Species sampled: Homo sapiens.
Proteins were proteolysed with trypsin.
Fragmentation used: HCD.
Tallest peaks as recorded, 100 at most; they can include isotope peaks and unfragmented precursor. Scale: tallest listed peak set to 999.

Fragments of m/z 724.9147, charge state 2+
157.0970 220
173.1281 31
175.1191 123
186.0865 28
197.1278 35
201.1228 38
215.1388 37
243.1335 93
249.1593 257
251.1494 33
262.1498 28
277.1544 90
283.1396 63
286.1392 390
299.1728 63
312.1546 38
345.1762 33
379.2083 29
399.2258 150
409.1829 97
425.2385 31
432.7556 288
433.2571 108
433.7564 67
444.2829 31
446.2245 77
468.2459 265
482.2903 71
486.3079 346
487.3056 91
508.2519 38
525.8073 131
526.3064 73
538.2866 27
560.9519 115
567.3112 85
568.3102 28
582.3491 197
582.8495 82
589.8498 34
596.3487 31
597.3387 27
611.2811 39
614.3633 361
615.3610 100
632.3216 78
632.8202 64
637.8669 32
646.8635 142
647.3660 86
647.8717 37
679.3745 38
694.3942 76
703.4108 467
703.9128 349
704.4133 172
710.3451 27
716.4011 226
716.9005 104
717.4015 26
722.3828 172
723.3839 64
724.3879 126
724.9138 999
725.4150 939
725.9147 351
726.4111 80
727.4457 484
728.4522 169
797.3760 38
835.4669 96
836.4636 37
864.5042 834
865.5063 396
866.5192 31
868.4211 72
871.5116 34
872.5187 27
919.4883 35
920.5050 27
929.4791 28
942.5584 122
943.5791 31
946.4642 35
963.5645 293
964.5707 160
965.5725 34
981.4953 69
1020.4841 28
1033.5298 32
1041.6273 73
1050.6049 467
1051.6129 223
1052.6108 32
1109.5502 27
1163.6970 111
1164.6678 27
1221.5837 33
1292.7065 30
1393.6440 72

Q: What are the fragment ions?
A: 175.1191 [y1], 486.3079 [y4], 614.3633 [y5], 727.4457 [y6], 864.5042 [y7], 432.7556 [y7^2], 963.5645 [y8], 482.2903 [y8^2], 1050.6049 [y9], 525.8073 [y9^2], 1163.6970 [y10], 582.3491 [y10^2], 646.8635 [y11^2], 157.0970 [b1], 286.1392 [b2], 399.2258 [b3], 722.3828 [b6], 835.4669 [b7], 596.3487 [y5-H2O], 597.3387 [y5-NH3], 468.2459 [b4-H2O], 567.3112 [b5-H2O], 716.4011 [precursor-NH3^2], 724.9138 [precursor^2], 173.1281 [LS-CO internal], 197.1278 [IT-H2O internal], 201.1228 [LS internal], 215.1388 [IT internal], 243.1335 [EL internal], 251.1494 [HL internal], 379.2083 [HLQ internal], 433.2571 [y7^2 isotope], 433.7564 [y7^2 2nd isotope], 526.3064 [y9^2 isotope], 568.3102 [b5-H2O isotope], 582.8495 [y10^2 isotope], 615.3610 [y5 isotope], 647.3660 [y11^2 isotope], 647.8717 [y11^2 2nd isotope], 716.9005 [precursor-NH3^2 isotope], 717.4015 [precursor-NH3^2 2nd isotope], 723.3839 [b6 isotope], 725.4150 [precursor^2 isotope], 725.9147 [precursor^2 2nd isotope], 726.4111 [precursor^2 3rd isotope], 728.4522 [y6 isotope], 836.4636 [b7 isotope], 865.5063 [y7 isotope], 964.5707 [y8 isotope], 965.5725 [y8 2nd isotope], 1051.6129 [y9 isotope], 1052.6108 [y9 2nd isotope]

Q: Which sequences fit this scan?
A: [Carbamyl]-LELSVHLQPITR (high)

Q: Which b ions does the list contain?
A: b1, b2, b3, b6 and b7.

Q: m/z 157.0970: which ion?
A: For m/z 157.0970, the assignment is b1: the first residue (L), charge 1+.

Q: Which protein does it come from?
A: U5 small nuclear ribonucleoprotein 200 kDa helicase (SNRNP200, O75643), residues 1184 to 1195.

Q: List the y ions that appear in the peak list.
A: y1, y4, y5, y6, y7, y8, y9, y10 and y11.